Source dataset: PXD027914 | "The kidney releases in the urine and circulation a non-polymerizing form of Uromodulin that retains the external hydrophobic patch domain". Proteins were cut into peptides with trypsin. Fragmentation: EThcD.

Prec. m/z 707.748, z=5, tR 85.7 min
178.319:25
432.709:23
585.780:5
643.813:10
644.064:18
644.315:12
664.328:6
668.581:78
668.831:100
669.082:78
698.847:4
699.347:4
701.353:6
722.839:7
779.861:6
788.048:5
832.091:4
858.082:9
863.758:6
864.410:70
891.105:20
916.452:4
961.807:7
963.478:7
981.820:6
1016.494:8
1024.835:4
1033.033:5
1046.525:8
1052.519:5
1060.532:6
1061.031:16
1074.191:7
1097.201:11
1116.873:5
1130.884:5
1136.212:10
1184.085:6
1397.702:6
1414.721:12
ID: ETLEYHHDKHHNTYVVNLNNLVPGTEFEGK
Chance of being right: 90%
Modifications: none
Molecular formula: C157H232N44O50
Monoisotopic mass: 3533.6964 Da
Share of listed intensity explained: 33%
Cleavages seen: 12 of 29
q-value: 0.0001
Observed mass: 3533.704 Da
Order not shown by the fragments: E1-Y5, H6-D8, T13-N17, L18-N19, N20-L21, P23-T25, F27-E28, G29-K30
What each peak is:
864.41: y8
432.71: y8 2+
963.48: y9
701.35: z13 2+
1046.53: z19 2+
832.09: z22 3+
961.81: z25 3+
858.08: b21 3+
891.11: b22 3+
585.78: c9 2+
722.84: c11 2+
779.86: c12 2+
788.05: c19 3+
863.76: c21 3+
981.82: c25 3+
1024.84: c26 3+
1116.87: c28 3+
644.32: y12-NH3 2+